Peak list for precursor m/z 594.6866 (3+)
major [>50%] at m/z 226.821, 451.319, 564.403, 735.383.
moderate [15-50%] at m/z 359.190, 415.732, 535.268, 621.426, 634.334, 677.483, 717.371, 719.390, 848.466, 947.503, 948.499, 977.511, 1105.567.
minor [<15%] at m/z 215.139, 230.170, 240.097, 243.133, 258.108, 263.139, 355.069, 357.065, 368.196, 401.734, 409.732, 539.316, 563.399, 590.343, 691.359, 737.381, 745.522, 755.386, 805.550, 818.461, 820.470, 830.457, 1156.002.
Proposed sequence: (tmtpro)-DDVTLEQIIK(tmtpro)
Reliability: 99%
Other possibilities: none close
Mods: a TMTpro tag on the N-terminus and a TMTpro tag on K10 | Formula: C67[13C]14H138N14[15N]4O25 | Monoisotopic mass: 1781.0432 Da | Explained intensity: 64% | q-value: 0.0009 | From protein: Uncharacterized protein (Bd2386, Q6MKK2) | Position in protein: 332-341 | Order not fixed by the main ion series: D1-D2
Identified fragments:
m/z 215.14: int. TL
m/z 240.10: int. EQ-H2O
m/z 243.13: int. LE
m/z 258.11: int. EQ
m/z 451.32: y1
m/z 535.27: b2
m/z 564.40: y2
m/z 634.33: b3
m/z 677.48: y3
m/z 717.37: b4-H2O
m/z 735.38: b4
m/z 805.55: y4
m/z 820.47: a5
m/z 830.46: b5-H2O
m/z 848.47: b5
m/z 977.51: b6
m/z 1105.57: b7

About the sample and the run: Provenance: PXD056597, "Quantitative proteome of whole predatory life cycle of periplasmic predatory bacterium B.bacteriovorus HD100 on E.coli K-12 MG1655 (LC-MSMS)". Biological source: Bdellovibrio bacteriovorus HD100. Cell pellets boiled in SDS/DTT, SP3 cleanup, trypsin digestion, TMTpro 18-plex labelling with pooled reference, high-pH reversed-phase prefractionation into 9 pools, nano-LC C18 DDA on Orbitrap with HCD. Experimental condition: strain: HD100 and K-12 MG1655; material: cell pellet; genotype: wild type; medium: Ca/HEPES buffer. The digesting enzyme was trypsin. The mass spectrometer was Orbitrap Fusion Lumos.